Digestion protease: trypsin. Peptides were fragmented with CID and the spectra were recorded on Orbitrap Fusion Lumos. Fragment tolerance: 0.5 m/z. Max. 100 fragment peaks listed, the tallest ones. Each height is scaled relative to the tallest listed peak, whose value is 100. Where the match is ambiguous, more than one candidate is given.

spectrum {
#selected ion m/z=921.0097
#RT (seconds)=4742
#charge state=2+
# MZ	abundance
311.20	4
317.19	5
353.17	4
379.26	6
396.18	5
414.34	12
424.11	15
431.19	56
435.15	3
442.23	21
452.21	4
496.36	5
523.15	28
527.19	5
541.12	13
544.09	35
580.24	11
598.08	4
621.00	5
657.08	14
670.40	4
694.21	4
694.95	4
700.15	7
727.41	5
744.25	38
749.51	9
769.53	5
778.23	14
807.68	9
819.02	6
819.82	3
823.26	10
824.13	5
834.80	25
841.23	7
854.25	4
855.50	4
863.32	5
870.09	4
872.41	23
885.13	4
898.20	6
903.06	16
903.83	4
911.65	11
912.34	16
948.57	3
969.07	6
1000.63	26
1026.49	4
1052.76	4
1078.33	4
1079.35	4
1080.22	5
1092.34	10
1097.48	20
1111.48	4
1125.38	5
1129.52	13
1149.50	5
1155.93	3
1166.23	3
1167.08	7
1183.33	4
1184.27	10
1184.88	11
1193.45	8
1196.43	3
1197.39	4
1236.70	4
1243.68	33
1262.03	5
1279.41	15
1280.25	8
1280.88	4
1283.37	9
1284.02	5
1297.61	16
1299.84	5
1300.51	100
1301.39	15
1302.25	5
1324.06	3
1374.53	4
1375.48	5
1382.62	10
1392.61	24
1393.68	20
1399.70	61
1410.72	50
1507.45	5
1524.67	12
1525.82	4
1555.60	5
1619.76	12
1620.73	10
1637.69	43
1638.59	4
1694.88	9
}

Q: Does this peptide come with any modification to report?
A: No, nothing to report.

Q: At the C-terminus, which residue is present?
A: K (lysine).

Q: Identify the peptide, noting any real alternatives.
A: ATIGVVGNEQQSLINLGK [0.99]

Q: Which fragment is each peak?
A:
317.19: y3
414.34: a5 or y4-NH3
424.11: b5-H2O
431.19: y4
442.23: b5
523.15: b6-H2O
527.19: y5-NH3
541.12: b6
544.09: y5
580.24: b7-H2O
657.08: y6
694.21: b8-H2O
727.41: y7-NH3
744.25: y7
778.23: y15^2
823.26: b9-H2O
824.13: b9-H2O isotope
834.80: y16^2
841.23: b9
855.50: y8-NH3
872.41: y8
1000.63: y9
1097.48: b11
1111.48: y10-H2O
1129.52: y10
1184.27: b12
1243.68: y11
1297.61: b13
1300.51: y12
1301.39: y12 isotope
1382.62: y13-NH3 or a14
1392.61: b14-H2O
1399.70: y13
1410.72: b14
1524.67: b15
1525.82: b15 isotope
1619.76: b16-H2O
1620.73: b16-H2O isotope
1637.69: b16
1638.59: b16 isotope
1694.88: b17

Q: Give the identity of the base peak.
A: The identity of the m/z 1300.51 peak is y12: the last 12 residues (GNEQQSLINLGK), charge 1+.